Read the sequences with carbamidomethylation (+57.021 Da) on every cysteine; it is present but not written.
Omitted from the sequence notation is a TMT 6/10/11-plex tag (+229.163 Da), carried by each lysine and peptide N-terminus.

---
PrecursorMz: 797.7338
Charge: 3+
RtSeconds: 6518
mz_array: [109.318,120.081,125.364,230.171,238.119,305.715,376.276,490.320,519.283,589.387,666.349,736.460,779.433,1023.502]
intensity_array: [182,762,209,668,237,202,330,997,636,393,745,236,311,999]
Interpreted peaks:
- 120.081: Imm-F
- 230.171: whole tag
- 376.276: y1
- 490.320: y2
- 519.283: b3
- 589.387: y3
- 666.349: b4
- 736.460: y4
- 779.433: b5
- 1023.502: b7
Peptide call: MASFLEDPGTFDDFVNK 99%
Elemental formula: C103[13C]8H165N21[15N]2O33S; Error: -3.1 ppm; Cleavages seen: 8 of 16; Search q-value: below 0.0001; Species: Danio rerio

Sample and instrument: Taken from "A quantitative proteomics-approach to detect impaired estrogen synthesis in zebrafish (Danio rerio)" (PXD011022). Species of origin: Danio rerio. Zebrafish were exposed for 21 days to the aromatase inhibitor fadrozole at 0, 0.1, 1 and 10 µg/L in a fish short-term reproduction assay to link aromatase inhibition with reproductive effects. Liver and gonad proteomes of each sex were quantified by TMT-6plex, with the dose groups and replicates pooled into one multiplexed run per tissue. The digestion used trypsin. MS/MS acquired on Q Exactive.